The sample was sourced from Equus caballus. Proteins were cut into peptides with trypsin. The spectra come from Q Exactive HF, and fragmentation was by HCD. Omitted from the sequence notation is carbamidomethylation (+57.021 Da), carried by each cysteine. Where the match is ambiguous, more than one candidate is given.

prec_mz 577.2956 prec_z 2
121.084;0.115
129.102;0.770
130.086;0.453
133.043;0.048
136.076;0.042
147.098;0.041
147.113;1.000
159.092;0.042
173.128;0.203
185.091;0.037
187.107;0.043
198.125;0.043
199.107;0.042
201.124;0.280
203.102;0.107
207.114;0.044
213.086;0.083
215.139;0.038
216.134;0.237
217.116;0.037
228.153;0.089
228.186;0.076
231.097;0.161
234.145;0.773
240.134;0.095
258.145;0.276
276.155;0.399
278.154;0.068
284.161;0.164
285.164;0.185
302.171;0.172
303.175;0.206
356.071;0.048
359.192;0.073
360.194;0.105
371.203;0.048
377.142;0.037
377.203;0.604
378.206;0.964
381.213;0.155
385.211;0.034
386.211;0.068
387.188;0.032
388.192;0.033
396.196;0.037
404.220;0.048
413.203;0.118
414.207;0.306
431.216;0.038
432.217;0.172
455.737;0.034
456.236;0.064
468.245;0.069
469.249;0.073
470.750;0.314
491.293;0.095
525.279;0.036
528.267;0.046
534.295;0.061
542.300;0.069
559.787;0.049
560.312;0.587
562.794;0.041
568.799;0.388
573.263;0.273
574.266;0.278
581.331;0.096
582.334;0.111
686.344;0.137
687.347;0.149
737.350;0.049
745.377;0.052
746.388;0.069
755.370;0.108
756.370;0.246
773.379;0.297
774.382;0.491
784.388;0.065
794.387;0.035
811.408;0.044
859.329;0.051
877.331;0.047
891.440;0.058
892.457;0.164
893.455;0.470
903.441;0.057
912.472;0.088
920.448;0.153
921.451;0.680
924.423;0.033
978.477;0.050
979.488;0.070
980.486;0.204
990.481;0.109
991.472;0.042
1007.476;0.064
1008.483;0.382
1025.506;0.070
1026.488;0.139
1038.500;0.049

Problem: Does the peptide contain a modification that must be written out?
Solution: No reportable modification.

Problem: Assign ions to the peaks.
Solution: {"y1": 147.113, "y2": 234.145, "y1-18": 129.102, "y1-17": 130.086, "b7": 773.379, "b5": 573.263, "y2-18": 216.134, "a8": 892.457, "y3": 381.213, "b8": 920.448, "b6": 686.344, "b7-18": 755.370, "y5": 581.331, "a9": 979.488, "y4": 468.245, "b9": 1007.476, "b3": 371.203, "a2": 187.107, "y2-17": 217.116}

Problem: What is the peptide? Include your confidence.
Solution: VDRSDLSFSK (99%)

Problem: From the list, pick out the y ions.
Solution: y1, y2, y3, y4 and y5.

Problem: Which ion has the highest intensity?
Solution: The signal at m/z 147.113 corresponds to y1, namely the last residue (K), charge 1+.

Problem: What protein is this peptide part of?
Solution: Beta-2-microglobulin (B2M, P30441), residues 68 to 77.